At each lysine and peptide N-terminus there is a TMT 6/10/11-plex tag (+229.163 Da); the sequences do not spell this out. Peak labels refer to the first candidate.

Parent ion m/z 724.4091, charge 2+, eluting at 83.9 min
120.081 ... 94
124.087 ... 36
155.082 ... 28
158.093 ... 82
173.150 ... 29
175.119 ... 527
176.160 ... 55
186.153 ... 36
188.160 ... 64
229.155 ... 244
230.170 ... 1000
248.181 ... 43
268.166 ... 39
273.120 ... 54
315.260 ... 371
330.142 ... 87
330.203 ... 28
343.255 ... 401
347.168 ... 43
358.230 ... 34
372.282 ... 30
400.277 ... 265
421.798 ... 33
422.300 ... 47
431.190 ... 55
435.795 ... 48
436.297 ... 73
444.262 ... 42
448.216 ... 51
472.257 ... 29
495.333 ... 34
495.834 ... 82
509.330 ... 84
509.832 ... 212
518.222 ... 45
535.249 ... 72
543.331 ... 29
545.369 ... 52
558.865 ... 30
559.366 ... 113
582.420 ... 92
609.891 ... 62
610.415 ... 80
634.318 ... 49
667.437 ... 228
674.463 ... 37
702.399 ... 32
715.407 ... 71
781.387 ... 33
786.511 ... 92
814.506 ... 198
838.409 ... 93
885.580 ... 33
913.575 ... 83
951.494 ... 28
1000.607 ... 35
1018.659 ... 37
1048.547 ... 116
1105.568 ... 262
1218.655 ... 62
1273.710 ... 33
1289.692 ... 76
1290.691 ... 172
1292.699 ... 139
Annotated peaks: 175.119 [y1]; 347.168 [y3]; 448.216 [y4]; 535.249 [y5]; 634.318 [y6]; 781.387 [y7]; 838.409 [y8]; 951.494 [y9]; 1048.547 [y10]; 1105.568 [y11]; 343.255 [b1]; 400.277 [b2]; 610.415 [b4]; 667.437 [b5]; 814.506 [b6]; 913.575 [b7]; 1000.607 [b8]; 1273.710 [b11]; 158.093 [y1-NH3]; 273.120 [y2-NH3]; 330.142 [y3-NH3]; 431.190 [y4-NH3]; 518.222 [y5-NH3]; 315.260 [a1]; 372.282 [a2]; 582.420 [a4]; 786.511 [a6]; 885.580 [a7]; 715.407 [prec-H2O++]; 155.082 [int GP]; 268.166 [int GPL]; 120.081 [imm. F]; 230.170 [tag ion]
Rank 1: LGPLGFVSTGDR (prob. 99%)
Molecular formula: C62[13C]4H107N16[15N]O19
Theoretical neutral mass: 1446.8034 Da
Precursor error: +0.2 ppm
Intensity explained: 69%
Backbone bonds with an ion: 10 of 11
Observed mass: 1446.804 Da

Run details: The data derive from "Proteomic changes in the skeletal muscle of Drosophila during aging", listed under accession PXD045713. The sample originates from Drosophila melanogaster. The study asks how the skeletal muscle proteome of Drosophila changes with age, as part of work on the ubiquitin-conjugating enzyme UBE2D/eff in proteostasis. Thoraces from young (1-week) and old (8-week) male w1118 flies (5 biological replicates each) were TMT-labelled, pooled and fractionated, so every run holds all samples. Recorded for this sample: run type: fraction series; strain: w1118; material: thorax (skeletal muscle), male; mixed conditions: age 1 week and 8 weeks; fraction: 11. The peptides come from proteins digested with trypsin. Precursors were fragmented using HCD; instrument: Orbitrap Fusion.